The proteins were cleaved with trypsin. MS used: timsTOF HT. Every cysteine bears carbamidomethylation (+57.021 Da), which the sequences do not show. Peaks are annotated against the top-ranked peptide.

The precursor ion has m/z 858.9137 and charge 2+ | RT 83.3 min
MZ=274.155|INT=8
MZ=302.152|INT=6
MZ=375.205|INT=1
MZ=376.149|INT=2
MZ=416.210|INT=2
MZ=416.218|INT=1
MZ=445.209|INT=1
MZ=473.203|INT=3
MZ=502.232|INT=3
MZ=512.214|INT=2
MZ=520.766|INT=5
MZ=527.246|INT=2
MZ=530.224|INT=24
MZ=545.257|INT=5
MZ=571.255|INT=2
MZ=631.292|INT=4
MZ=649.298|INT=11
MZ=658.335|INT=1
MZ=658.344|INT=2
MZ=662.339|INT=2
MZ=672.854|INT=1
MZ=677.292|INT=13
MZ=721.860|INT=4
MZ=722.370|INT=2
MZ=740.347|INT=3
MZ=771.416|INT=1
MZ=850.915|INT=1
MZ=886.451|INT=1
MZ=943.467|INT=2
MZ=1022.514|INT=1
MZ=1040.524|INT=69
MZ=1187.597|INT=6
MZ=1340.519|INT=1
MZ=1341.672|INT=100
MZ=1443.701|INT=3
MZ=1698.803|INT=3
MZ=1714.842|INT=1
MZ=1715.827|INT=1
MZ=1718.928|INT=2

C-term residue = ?
Lysine [K].

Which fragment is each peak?
y4+	416.210
y5+ +E	545.257
y6+ +I	658.344
y7+ +L	771.416
y8+ +D	886.451
y9+ +G	943.467
y10+ +P	1040.524
y10++	520.766
y11+ +F	1187.597
y13+ +PG	1341.672
y14++ +T	721.860
b3+ +[Gln->pyro-Glu]-QYT	376.149
b4+ +P	473.203
b5+ +G	530.224
b6+ +F	677.292
y5-H2O+	527.246
y10-H2O+	1022.514
y13-H2O++	662.339
b5-H2O+	512.214
a4+	445.209
a5+	502.232
a6+	649.298
int(PGF)	302.152
int(PGFPGD)	571.255

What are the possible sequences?
[Gln->pyro-Glu]-QYTPGFPGDLIEDGPK [99%]

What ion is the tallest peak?
The peak at m/z 1341.672 is the ion y13+, which here means the last 13 residues (PGFPGDLIEDGPK), charge 1+.

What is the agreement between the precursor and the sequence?
The theoretical value, m/z 858.9094, yields a relative error of +5.0 ppm.